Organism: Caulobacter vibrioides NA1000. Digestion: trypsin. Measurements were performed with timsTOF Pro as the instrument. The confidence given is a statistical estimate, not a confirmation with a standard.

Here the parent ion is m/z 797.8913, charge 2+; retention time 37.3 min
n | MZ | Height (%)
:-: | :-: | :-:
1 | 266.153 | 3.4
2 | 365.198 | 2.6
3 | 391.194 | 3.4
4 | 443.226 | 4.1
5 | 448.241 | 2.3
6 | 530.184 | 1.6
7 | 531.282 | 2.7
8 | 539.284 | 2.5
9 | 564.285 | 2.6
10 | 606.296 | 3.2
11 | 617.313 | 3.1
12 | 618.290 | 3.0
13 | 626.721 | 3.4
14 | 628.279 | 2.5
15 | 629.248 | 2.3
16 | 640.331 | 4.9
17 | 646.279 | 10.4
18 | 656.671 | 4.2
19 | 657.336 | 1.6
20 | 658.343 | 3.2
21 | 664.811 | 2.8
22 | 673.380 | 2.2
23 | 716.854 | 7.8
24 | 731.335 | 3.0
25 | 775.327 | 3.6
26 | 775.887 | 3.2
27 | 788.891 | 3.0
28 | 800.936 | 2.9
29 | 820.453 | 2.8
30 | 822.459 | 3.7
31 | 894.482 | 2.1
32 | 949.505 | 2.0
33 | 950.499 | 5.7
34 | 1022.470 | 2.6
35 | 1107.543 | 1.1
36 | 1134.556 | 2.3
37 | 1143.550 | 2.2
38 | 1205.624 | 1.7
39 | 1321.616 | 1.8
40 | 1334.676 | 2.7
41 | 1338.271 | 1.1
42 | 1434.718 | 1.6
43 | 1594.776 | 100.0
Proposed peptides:
- YPDGNVEFVIADQK [highly likely]
Modified residues: none
Formula: C72H107N17O24
Precursor error: +0.4 ppm
Share of listed intensity explained: 62%
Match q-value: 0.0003
Protein match: Cytochrome c-type biogenesis protein CcmE (ccmE, B8H1L5)
Protein's organism: Caulobacter vibrioides
Marked peaks: 673.380: y6; 820.453: y7; 949.505: y8; 1334.676: y12; 646.279: b6; 775.327: b7; 1134.556: b10; 443.226: y4-H2O; 530.184: b5-NH3; 628.279: b6-H2O; 629.248: b6-NH3; 618.290: a6; 788.891: p-H2O++; 1594.776: p